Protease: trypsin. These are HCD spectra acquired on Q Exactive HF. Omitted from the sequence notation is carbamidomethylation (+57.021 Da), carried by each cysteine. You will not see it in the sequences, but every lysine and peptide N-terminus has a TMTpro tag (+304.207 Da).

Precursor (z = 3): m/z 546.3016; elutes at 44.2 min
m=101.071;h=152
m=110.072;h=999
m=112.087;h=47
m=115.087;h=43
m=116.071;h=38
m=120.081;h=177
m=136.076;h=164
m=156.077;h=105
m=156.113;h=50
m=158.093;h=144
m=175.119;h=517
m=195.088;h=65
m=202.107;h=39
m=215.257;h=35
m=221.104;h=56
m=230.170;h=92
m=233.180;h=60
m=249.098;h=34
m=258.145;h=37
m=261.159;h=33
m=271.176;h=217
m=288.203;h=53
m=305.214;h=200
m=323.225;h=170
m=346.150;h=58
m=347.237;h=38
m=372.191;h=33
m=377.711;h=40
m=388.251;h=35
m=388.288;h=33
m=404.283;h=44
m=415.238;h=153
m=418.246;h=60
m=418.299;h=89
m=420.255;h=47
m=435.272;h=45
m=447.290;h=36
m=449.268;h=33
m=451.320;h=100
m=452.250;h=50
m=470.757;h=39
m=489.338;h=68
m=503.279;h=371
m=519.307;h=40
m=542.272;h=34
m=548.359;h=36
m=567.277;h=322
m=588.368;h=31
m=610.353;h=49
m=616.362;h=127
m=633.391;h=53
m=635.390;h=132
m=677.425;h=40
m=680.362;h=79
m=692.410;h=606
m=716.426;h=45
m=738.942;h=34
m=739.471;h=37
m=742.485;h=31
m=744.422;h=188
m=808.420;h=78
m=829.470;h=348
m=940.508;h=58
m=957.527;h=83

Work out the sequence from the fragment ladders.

The precursor has m/z 546.3016 and charge 3+, which gives a neutral mass of 1635.883 Da.

From a start of water plus a proton (19.018), the y ions read from the C-terminal end:
y1 175.119: +156.101 = R
y2 288.203: +113.084 = L/I
y3 435.272: +147.069 = F
y4 548.359: +113.087 = L/I
y5 635.390: +87.031 = S
y6 692.410: +57.020 = G
y7 829.470: +137.060 = H
y8 957.527: +128.057 = Q
End of the y ladder to MH+: 679.36 = a stretch that the mass alone does not identify

For the b series, read from the N-terminus and start from a proton (1.007):
b1 452.250: +451.243 = M(+15.99) with the terminal +304.21
b2 567.277: +115.027 = D
b3 680.362: +113.085 = L/I
b4 808.420: +128.058 = Q

The match is M[+15.9949]DLQHGSLFLR (calculated mass 1635.873 Da). The steps do not tell L from I, so the letters chosen there are not shown by the ladders.

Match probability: 99%
Fragment annotation: 175.119 y1 | 288.203 y2 | 435.272 y3 | 548.359 y4 | 635.390 y5 | 692.410 y6 | 829.470 y7 | 415.238 y7(2+) | 957.527 y8 | 452.250 b1 | 567.277 b2 | 680.362 b3 | 808.420 b4 | 158.093 y1-NH3 | 271.176 y2-NH3 | 418.246 y3-NH3 | 940.508 y8-NH3 | 470.757 y8-NH3(2+) | 503.279 b2-CH4SO | 616.362 b3-CH4SO | 744.422 b4-CH4SO | 195.088 int(HG) | 258.145 int(GSL) | 261.159 int(LF) | 101.071 immonium Q | 110.072 immonium H | 112.087 immonium R-NH3 | 120.081 immonium F | 305.214 cleaved tag